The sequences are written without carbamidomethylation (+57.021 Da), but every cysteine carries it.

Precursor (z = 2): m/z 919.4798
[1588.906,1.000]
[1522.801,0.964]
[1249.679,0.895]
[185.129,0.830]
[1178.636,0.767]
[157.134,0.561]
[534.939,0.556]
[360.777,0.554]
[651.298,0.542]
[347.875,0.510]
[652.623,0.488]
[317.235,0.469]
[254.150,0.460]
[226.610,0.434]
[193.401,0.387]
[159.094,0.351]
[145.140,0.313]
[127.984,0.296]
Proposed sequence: ALMSWATFEEDLALLK, 90%
Formula: C85H132N18O25S
Calculated monoisotopic mass: 1836.9332 Da
Backbone bonds with an ion: 4 of 15
Taxon: Mus musculus
Order not fixed by the main ion series: A1-L2, S4-W5, T7-K16
Assigned peaks:
y13: 1522.801
y11: 1249.679
b2: 185.129
y10: 1178.636
a2: 157.134
imm W: 159.094

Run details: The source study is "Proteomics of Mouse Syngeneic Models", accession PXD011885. Taxonomy: Mus musculus. Conditions of this sample: strain: EL4; tumor type: T cell lymphoma; extract: membrane-enriched fraction. Proteins were cut into peptides with trypsin. Measured on Q Exactive (HCD).